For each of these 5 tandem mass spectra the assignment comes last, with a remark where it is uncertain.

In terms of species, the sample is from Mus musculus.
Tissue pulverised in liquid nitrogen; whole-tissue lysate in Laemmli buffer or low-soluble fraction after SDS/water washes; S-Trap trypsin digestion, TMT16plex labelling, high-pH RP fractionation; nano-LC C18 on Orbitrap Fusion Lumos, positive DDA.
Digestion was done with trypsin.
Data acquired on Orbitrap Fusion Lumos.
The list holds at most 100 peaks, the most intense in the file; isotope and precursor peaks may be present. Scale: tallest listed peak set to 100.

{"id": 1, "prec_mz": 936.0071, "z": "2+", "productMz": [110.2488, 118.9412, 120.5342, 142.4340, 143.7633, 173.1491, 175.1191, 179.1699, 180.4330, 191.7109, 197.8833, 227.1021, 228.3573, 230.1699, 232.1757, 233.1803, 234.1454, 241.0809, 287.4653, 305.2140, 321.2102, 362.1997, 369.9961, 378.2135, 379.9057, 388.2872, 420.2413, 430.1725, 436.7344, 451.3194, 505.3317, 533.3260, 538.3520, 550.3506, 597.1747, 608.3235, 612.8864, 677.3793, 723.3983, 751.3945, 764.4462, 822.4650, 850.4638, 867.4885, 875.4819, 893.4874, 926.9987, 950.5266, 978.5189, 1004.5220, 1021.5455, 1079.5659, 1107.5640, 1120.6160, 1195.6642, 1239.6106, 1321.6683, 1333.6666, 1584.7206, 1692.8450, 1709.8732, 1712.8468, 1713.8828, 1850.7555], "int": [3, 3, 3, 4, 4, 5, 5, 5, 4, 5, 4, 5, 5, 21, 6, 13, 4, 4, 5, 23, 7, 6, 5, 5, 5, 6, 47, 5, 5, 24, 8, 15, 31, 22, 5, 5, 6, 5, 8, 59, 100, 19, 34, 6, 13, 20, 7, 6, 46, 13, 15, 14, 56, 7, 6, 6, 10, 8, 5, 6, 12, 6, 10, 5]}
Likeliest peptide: (+304.21)-DIW(+31.99)VQEPESK(+304.21), strong
Modified residues: a TMTpro tag on the N-terminus, dioxidation on W3 and a TMTpro tag on K10
Theoretical neutral mass: 1869.9969 Da
From protein: Amine oxidase [flavin-containing] A (Maoa, Q64133)
Protein positions: 470-479
Organism: Mus musculus
Order not shown by the fragments: P7-E8
Ions assigned: y4 = 764.4462 | b3 = 751.3945 | b6 = 1107.5640 | b1 = 420.2413 | b5 = 978.5189 | b4 = 850.4638 | y2 = 538.3520 | y1 = 451.3194 | tag ion = 305.2140 | y5 = 893.4874 | a4 = 822.4650 | y6 = 1021.5455 | b2 = 533.3260 | a6 = 1079.5659 | y5-H2O = 875.4819 | y6-NH3 = 1004.5220 | y8-NH3 = 1321.6683 | a3 = 723.3983 | b8 = 1333.6666 | a2 = 505.3317 | y7 = 1120.6160 | prec-H2O++ = 926.9987 | a5 = 950.5266 | int EP = 227.1021

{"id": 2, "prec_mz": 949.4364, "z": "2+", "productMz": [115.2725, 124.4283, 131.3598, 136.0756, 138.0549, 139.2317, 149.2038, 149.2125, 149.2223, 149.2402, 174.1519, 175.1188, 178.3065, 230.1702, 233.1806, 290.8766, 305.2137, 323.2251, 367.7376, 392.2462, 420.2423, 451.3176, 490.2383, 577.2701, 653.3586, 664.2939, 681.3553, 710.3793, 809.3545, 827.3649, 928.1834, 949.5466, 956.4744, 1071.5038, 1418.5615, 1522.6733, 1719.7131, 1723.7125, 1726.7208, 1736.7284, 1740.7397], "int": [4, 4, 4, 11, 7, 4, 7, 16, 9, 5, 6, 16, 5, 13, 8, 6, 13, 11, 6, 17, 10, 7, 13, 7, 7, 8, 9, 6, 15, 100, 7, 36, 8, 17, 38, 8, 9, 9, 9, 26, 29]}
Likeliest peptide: (+304.21)-SAW(+31.99)FQDYSSGGGGSR, strong
Modified residues: a TMTpro tag on the N-terminus and dioxidation on W3
Theoretical neutral mass: 1896.8563 Da
From protein: 182 kDa tankyrase-1-binding protein (Tnks1bp1, P58871)
Protein positions: 947-961
Organism: Mus musculus
Order not shown by the fragments: A2-W3, F4-Q5, G12-S14
Ions assigned: y9 = 827.3649 | y13-NH3 = 1418.5615 | b1 = 392.2462 | b6 = 1071.5038 | y1 = 175.1188 | y9-H2O = 809.3545 | tag ion = 305.2137 | y6 = 490.2383 | Y immonium = 136.0756 | b3 = 681.3553 | y8 = 664.2939 | b5 = 956.4744 | b11 = 1522.6733 | a3 = 653.3586 | y7 = 577.2701

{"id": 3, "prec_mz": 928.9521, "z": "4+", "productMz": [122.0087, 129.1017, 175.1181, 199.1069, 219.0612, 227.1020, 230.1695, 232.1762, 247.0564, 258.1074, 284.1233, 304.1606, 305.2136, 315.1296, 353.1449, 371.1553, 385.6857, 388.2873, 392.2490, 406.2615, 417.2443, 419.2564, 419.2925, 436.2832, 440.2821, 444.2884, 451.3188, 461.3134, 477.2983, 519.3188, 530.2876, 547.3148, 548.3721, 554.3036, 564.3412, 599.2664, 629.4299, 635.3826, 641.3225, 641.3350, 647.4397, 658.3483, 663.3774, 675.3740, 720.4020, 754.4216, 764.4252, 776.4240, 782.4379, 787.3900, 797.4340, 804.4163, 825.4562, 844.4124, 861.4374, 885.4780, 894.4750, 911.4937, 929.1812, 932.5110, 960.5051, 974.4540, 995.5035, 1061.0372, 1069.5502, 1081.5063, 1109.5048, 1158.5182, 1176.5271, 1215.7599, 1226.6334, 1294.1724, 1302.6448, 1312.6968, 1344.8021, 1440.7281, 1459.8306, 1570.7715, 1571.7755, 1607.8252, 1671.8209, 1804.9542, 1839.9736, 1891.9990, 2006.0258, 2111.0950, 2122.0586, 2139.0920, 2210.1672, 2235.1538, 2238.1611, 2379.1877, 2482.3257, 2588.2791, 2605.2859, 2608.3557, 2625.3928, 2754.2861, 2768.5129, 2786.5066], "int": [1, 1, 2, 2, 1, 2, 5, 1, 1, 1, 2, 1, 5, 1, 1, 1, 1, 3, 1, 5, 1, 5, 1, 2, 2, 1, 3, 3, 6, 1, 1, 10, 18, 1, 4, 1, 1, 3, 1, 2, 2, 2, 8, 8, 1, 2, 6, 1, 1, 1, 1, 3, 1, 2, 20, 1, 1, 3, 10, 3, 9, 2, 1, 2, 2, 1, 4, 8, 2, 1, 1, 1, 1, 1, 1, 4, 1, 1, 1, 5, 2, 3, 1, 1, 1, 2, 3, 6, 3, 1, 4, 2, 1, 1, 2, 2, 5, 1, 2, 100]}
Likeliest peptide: [+304.2071]-NQQEGVC[+45.9877]PEGSIDNSPVK[+304.2071]W[+15.9949]C[+45.9877]ALSHLER, weak
Ions assigned: b5 = 861.4374 | b2 = 547.3148 | b6 = 960.5051 | b3 = 675.3740 | y9-H2O = 1158.5182 | tag ion = 305.2136 | b1 = 419.2564 | b7 = 1109.5048 | y12 = 1804.9542 | a6 = 932.5110 | b4 = 804.4163 | b5-NH3 = 844.4124 | y9 = 1176.5271 | y1 = 175.1181 | y5 = 641.3350 | int PEG = 284.1233 | b3-NH3 = 658.3483 | y6 = 754.4216 | y15++ = 1061.0372 | y8 = 974.4540 | y7 = 825.4562 | y14 = 2006.0258 | int PEGS = 371.1553 | int PVK[+304.2071] = 629.4299 | y4 = 554.3036 | y3 = 417.2443 | a2 = 519.3188 | int QEG = 315.1296 | b2-NH3 = 530.2876 | int PEGSID = 599.2664 | b4-NH3 = 787.3900 | a4 = 776.4240 | a7 = 1081.5063 | y20++ = 1302.6448 | y2 = 304.1606

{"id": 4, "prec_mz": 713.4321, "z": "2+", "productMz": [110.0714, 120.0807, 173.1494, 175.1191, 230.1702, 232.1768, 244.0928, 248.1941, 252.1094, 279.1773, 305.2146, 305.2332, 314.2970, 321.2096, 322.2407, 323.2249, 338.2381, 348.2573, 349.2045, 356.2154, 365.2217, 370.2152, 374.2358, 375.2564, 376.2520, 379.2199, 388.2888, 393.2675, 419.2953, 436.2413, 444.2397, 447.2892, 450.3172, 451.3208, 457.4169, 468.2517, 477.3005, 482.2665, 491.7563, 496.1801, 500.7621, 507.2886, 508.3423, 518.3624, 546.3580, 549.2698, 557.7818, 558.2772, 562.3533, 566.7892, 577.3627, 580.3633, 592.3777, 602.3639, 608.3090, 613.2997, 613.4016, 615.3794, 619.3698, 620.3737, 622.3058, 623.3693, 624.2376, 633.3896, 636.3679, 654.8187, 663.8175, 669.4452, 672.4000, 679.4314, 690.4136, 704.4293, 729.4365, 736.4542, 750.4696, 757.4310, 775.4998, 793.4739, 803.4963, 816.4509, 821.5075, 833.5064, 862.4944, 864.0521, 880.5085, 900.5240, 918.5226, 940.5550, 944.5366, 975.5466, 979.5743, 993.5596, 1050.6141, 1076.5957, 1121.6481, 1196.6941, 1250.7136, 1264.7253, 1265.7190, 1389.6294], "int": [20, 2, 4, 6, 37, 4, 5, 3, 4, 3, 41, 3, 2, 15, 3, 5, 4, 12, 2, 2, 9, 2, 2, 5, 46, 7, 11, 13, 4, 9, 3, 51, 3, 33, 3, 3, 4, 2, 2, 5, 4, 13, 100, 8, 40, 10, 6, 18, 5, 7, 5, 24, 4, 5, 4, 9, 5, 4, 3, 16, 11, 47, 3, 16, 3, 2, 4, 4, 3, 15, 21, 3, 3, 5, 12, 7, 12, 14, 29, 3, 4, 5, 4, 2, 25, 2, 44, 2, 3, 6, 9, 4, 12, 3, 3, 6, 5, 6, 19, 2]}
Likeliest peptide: (+304.21)-AAVSDAVGK(+304.21), moderate
Ions assigned: y2 = 508.3423 | b2 = 447.2892 | b1 = 376.2520 | b7 = 918.5226 | tag ion = 305.2146 | b3 = 546.3580 | y1 = 451.3208 | y6 = 880.5085 | b4 = 633.3896 | y5 = 793.4739 | a1 = 348.2573 | y8 = 1050.6141 | y7 = 979.5743 | a3 = 518.3624 | b8 = 975.5466 | b4-H2O = 615.3794 | a2 = 419.2953 | y6-H2O = 862.4944 | prec-H2O++ = 704.4293

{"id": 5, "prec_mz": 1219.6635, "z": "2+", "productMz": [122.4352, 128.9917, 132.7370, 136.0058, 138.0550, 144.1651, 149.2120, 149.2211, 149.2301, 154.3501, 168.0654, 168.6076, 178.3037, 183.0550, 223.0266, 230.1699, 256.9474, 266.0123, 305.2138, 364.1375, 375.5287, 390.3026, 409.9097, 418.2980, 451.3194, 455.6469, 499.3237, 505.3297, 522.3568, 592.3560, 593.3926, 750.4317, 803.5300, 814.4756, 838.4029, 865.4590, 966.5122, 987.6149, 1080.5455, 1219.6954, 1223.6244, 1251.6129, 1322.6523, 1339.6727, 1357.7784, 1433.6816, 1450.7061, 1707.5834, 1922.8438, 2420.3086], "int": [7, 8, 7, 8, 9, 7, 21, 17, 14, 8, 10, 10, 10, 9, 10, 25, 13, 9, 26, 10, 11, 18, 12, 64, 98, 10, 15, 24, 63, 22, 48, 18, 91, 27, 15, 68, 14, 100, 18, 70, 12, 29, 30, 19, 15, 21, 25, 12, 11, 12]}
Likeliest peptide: (+304.21)-LSSSADTNGNAQPSPLAAK(+304.21) isolated at M+1, very strong
Modified residues: a TMTpro tag on the N-terminus and a TMTpro tag on K19
Theoretical neutral mass: 2436.3106 Da
From protein: Sorbin and SH3 domain-containing protein 1 (Sorbs1, Q62417)
Protein positions: 83-101
Organism: Mus musculus
Order not shown by the fragments: S4-A5, G9-N10, P13-S14, P15-L16
Ions assigned: y7 = 987.6149 | y1 = 451.3194 | y5 = 803.5300 | b6 = 865.4590 | b1 = 418.2980 | y2 = 522.3568 | y3 = 593.3926 | b11 = 1322.6523 | b10 = 1251.6129 | tag ion = 305.2138 | b12 = 1450.7061 | b2 = 505.3297 | b3 = 592.3560 | b12-NH3 = 1433.6816 | b8 = 1080.5455 | a1 = 390.3026 | b5 = 750.4317 | y11 = 1357.7784 | b7 = 966.5122 | a10 = 1223.6244